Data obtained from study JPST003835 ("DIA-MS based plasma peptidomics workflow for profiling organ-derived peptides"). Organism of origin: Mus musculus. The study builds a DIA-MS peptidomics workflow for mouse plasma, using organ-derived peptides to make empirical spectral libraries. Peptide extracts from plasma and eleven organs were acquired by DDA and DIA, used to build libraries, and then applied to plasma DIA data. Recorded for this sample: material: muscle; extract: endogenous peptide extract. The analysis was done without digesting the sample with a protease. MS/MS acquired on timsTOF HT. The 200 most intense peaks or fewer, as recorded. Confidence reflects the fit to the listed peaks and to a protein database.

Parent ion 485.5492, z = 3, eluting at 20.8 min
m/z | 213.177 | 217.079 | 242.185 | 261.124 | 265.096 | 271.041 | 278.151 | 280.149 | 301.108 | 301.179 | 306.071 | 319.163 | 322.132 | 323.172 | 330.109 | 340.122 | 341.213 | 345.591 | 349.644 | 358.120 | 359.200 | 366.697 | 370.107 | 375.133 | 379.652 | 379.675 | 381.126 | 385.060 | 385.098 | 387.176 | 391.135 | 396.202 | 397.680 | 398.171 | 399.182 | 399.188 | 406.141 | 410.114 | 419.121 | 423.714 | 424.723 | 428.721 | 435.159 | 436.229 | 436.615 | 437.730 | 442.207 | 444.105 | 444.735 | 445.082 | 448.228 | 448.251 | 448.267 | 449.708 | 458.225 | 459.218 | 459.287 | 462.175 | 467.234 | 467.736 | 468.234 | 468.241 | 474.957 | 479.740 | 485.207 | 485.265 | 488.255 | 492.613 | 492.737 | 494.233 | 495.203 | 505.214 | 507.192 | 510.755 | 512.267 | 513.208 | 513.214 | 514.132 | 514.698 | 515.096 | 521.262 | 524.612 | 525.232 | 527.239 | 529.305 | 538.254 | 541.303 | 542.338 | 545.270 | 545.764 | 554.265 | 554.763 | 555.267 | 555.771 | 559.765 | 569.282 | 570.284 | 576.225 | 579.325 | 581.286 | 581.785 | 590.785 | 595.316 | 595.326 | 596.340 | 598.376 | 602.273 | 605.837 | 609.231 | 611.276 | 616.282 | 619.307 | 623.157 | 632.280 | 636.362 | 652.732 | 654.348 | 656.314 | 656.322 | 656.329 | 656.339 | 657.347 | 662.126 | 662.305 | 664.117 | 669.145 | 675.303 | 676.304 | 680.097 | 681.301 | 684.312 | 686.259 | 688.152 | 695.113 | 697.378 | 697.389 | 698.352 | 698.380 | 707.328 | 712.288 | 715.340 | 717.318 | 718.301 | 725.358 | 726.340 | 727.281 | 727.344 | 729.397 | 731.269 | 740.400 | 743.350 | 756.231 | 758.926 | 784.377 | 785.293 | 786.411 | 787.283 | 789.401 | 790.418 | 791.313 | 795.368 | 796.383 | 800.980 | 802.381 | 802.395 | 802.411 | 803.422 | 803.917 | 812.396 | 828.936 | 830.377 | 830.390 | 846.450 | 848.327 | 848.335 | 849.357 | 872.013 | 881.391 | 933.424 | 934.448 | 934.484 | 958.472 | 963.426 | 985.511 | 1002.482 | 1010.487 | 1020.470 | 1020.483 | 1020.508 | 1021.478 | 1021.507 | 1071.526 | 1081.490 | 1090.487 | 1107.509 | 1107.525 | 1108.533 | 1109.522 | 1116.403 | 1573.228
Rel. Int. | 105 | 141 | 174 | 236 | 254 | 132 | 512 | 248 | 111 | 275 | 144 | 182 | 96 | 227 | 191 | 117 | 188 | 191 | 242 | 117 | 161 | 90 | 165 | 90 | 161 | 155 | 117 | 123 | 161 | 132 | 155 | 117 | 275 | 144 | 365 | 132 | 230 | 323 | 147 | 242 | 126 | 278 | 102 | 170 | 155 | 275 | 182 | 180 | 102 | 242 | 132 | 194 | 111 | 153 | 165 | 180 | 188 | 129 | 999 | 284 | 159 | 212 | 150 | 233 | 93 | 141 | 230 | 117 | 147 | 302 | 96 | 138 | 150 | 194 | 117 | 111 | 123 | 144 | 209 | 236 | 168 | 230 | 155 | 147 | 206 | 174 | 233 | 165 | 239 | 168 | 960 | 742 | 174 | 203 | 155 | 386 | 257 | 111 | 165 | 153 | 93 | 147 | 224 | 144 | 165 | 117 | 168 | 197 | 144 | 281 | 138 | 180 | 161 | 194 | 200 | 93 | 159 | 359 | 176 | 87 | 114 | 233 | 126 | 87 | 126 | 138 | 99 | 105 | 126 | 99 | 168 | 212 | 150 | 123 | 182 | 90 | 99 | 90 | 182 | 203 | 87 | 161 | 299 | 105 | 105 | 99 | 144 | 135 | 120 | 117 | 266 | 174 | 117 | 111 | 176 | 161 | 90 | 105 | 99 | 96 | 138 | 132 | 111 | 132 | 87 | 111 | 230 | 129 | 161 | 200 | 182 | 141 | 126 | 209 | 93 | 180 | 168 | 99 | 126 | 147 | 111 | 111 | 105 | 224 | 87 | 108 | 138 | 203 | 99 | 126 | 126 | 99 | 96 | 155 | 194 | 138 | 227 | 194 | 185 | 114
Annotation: 217.079 -> b2; 261.124 -> y2-NH3; 278.151 -> y2; 330.109 -> b3-H2O; 366.697 -> y6^2; 423.714 -> y8^2; 435.159 -> b4; 448.251 -> y4; 458.225 -> y9-H2O^2; 467.234 -> y9^2; 467.736 -> y9^2+i; 468.234 -> y9^2+2i; 468.241 -> y9^2+2i; 510.755 -> y10^2; 545.270 -> y11-H2O^2; 554.265 -> y11^2; 554.763 -> y11^2+i; 555.267 -> y11^2+2i; 555.771 -> y11^2+3i; 595.316 -> y5; 611.276 -> y12-NH3^2; 675.303 -> y13-H2O^2; 684.312 -> y13^2; 715.340 -> y6-NH3; 789.401 -> y7; 1002.482 -> y10-H2O; 1020.483 -> y10; 1021.478 -> y10+i; 1090.487 -> y11-NH3; 1107.509 -> y11
Candidate: SEMSSSGGHFGLKM
Confidence: 0.99
Runners-up: nothing close
Modifications: none | Monoisotopic mass: 1453.6330 Da | Precursor mass error: -5.0 ppm | Intensity explained: 22% | Cleavages seen: 11 of 13 | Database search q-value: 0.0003 | Measured neutral mass: 1453.626 Da | Residues whose order the peaks leave open: G11-L12, K13-M14